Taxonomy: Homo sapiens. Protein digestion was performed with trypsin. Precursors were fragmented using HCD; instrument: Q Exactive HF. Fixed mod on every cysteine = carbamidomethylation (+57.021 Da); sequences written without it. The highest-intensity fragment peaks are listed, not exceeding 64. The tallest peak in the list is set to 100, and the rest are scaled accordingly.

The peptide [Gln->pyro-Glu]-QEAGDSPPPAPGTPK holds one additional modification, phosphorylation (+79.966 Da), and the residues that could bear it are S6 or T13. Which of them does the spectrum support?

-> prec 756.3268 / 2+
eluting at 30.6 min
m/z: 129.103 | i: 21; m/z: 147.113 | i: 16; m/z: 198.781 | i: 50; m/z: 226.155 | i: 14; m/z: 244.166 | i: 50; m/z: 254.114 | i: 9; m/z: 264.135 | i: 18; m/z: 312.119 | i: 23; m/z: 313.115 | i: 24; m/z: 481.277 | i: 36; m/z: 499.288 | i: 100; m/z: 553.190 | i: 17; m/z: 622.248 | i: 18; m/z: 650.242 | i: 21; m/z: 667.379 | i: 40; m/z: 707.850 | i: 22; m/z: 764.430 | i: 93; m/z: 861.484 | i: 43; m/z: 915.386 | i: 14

y_5 at 499.288, y_8 at 764.430 and y_9 at 861.484 can be matched with the modification on S6, but not with it on T13. The modification is located at S6, i.e. [Gln->pyro-Glu]-QEAGDS[Phospho]PPPAPGTPK.

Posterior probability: 99%
Marked peaks: y_1 at 147.113; y_2 at 244.166; y_5 at 499.288; y_7 at 667.379; y_8 at 764.430; y_9 at 861.484; b_3 at 312.119; y_1-H2O at 129.103; y_2-H2O at 226.155; y_5-H2O at 481.277; b_6-H3PO4 at 553.190; b_7-H3PO4 at 650.242; b_10-H3PO4 at 915.386